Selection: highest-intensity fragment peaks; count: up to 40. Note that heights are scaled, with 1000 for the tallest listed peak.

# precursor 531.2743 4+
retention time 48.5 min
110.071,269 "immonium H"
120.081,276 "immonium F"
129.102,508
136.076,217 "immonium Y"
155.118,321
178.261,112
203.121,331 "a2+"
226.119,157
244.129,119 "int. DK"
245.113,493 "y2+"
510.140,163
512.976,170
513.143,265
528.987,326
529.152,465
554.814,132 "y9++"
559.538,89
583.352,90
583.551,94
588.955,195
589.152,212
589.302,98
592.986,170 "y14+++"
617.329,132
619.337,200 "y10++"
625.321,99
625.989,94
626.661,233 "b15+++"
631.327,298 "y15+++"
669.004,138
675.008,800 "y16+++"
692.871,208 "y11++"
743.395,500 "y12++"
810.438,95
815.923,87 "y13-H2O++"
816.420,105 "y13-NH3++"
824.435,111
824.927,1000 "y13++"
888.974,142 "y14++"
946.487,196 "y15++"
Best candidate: VMDKYTFELSRRTHLPE [99%]
PTMs: none; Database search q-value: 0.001; From protein: Vitamin D-binding protein (GC, P02774); Protein positions: 342-358; Neutral mass: 2121.068 Da; Order not fixed by the main ion series: L9-L15, P16-E17

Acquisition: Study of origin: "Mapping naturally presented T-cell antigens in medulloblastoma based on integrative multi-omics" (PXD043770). The material is from Homo sapiens. Conditions of this sample: material: brain tumor tissue; clinical group: medulloblastoma; extract: HLA class II immunoprecipitation (Tü39 and L243). No enzymatic digestion preceded the measurement of these peptides. Note that the data were acquired on Orbitrap Fusion Lumos with HCD fragmentation.